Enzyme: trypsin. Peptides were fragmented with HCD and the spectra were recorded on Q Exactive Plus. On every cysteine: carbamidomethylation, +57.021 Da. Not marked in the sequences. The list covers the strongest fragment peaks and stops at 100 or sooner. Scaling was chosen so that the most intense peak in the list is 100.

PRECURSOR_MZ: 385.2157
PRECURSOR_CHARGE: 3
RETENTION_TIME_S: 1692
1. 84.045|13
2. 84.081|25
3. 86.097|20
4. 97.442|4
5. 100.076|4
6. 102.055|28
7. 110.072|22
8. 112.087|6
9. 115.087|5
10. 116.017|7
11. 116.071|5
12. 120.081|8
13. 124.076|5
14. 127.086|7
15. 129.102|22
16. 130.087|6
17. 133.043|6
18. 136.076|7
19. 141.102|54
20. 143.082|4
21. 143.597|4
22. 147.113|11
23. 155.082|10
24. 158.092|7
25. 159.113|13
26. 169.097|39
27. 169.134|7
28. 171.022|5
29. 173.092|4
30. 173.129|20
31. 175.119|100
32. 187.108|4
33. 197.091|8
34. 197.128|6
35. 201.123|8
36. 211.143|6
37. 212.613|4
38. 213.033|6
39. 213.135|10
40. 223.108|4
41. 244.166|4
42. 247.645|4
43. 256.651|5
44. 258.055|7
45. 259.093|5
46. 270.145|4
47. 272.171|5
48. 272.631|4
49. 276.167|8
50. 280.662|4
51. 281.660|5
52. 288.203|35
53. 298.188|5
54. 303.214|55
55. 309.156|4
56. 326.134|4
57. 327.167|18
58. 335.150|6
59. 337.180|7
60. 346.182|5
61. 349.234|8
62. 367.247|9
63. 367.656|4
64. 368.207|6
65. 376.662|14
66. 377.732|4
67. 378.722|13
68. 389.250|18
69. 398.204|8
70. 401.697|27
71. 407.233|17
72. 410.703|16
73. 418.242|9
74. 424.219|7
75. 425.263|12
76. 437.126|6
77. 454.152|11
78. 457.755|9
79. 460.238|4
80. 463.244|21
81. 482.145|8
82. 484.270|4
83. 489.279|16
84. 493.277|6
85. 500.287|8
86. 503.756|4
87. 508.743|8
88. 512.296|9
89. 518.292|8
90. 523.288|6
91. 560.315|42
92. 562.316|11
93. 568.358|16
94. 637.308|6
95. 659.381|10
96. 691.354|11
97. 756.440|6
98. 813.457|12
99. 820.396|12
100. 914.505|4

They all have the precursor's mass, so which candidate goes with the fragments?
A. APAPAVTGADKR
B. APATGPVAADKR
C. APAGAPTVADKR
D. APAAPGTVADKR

The answer is B.

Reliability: high, 99%
Annotated peaks: y1 at 175.119, y2 at 303.214, y3 at 418.242, y4 at 489.279, y5 at 560.315, y5^2+ at 280.662, y6 at 659.381, y7 at 756.440, y7^2+ at 378.722, y8 at 813.457, y8^2+ at 407.233, y9 at 914.505, y9^2+ at 457.755, y10^2+ at 493.277, b2 at 169.097, b5 at 398.204, y1-NH3 at 158.092, y2-NH3^2+ at 143.597, y10-H2O^2+ at 484.270, a2 at 141.102, internal-PAT at 270.145, internal-PATG at 327.167, internal-PATGP at 424.219, internal-PATGPV at 523.288, Imm-K-NH3 at 84.081, Imm-R-NH3 at 112.087
Probably co-isolated: M[+15.9949]SVEEVCRK (3+), giving y1 at 147.113, y3 at 463.244, y4 at 562.316, y5 at 691.354, y6 at 820.396